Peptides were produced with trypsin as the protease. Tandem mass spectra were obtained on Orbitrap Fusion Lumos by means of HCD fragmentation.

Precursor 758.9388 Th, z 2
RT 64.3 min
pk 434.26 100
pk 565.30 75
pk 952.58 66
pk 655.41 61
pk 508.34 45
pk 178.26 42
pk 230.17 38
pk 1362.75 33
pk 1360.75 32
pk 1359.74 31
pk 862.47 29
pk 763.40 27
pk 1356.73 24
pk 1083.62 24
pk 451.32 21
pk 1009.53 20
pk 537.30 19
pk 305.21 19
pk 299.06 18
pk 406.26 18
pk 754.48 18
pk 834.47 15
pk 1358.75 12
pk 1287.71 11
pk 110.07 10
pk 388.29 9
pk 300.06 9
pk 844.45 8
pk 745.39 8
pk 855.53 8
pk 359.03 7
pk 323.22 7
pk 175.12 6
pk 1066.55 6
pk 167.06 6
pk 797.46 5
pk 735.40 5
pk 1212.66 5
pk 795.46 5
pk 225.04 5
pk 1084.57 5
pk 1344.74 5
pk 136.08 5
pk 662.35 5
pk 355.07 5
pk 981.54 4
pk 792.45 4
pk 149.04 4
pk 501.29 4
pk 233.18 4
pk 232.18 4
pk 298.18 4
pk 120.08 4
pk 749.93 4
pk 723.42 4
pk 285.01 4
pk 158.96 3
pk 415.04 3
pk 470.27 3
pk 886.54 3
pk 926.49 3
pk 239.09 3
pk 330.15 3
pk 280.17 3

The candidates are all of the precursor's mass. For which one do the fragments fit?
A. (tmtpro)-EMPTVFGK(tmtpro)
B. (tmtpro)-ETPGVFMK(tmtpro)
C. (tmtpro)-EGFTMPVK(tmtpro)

Answer: A ((tmtpro)-EMPTVFGK(tmtpro)).

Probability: 0.99
Ion assignments:
mz,ion
434.26,b1
565.30,b2
952.58,y6
655.41,y3
508.34,y2
862.47,b5
763.40,b4
1083.62,y7
451.32,y1
1009.53,b6
537.30,a2
305.21,cleaved tag
406.26,a1
754.48,y4
834.47,a5
844.45,b5-H2O
745.39,b4-H2O
855.53,y5
1066.55,b7
735.40,a4
662.35,b3
981.54,a6
298.18,internal PTV
120.08,immonium F
749.93,prec-H2O²⁺
330.15,internal MPT
280.17,internal PTV-H2O